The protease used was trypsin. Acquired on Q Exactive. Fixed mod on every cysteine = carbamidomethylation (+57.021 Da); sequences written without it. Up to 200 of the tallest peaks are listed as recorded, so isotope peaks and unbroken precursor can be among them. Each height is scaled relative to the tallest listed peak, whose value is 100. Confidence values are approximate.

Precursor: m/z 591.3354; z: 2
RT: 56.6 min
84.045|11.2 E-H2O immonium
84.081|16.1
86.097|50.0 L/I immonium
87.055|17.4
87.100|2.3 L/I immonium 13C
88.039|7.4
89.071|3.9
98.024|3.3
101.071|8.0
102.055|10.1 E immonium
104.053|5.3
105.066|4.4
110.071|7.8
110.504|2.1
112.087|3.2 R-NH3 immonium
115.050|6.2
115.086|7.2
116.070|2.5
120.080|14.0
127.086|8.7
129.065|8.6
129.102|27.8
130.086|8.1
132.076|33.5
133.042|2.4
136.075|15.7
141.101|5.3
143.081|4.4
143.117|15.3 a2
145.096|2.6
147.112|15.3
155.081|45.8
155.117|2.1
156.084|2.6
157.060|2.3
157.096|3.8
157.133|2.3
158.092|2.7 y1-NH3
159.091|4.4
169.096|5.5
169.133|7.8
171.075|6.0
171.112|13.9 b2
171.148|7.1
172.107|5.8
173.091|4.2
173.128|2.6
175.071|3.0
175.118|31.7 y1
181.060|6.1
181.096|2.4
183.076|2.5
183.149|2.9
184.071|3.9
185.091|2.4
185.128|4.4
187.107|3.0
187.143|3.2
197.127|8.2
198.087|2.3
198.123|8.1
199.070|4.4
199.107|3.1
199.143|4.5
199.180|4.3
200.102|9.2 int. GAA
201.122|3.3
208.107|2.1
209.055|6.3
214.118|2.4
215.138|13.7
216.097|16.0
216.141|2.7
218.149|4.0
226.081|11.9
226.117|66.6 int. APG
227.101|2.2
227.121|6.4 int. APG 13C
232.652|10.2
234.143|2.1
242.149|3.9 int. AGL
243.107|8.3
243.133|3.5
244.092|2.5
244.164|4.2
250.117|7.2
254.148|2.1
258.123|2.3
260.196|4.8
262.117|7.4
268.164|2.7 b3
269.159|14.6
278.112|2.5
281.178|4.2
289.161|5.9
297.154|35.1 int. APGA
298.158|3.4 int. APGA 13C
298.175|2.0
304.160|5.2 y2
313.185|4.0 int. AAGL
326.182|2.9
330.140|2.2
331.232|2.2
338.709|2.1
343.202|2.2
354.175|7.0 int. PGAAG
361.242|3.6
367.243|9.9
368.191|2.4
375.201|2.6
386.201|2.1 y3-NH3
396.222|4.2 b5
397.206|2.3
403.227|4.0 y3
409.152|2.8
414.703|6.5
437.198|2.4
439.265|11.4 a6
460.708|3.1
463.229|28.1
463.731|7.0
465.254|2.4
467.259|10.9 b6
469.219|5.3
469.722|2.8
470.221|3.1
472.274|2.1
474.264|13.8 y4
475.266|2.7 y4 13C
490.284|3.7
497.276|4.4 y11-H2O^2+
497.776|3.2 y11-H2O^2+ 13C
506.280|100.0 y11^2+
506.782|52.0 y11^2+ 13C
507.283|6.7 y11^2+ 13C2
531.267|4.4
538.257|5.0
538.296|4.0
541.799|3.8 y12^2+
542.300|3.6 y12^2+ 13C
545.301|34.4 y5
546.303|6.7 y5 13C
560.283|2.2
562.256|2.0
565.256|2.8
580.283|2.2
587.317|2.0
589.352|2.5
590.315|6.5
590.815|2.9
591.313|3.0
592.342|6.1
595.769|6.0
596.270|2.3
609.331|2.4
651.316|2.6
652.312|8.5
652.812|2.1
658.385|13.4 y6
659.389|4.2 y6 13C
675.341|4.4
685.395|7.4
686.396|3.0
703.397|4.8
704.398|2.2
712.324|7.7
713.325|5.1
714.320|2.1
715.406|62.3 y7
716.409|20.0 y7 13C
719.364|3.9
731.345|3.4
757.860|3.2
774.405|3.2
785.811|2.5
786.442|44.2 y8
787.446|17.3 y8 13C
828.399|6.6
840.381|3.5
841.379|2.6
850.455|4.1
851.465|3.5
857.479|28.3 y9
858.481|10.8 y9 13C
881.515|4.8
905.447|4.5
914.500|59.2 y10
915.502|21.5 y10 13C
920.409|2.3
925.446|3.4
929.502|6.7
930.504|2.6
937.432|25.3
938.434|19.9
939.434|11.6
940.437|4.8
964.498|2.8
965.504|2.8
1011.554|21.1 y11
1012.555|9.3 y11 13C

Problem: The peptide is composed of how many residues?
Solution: Residue count: 13.

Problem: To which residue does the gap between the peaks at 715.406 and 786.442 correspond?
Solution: The difference is 71.036, which corresponds to alanine (A), residue mass 71.037.

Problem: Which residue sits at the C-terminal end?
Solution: It is arginine (R).

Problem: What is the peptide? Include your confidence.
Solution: VAPGAAGLAAVER (99%)

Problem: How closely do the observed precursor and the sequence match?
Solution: Calc. m/z 591.3355, error -0.1 ppm.

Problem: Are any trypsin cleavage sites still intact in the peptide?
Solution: No missed sites.

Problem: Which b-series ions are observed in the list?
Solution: b2, b3, b5 and b6.

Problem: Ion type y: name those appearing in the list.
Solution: y1, y2, y3, y4, y5, y6, y7, y8, y9, y10, y11 and y12.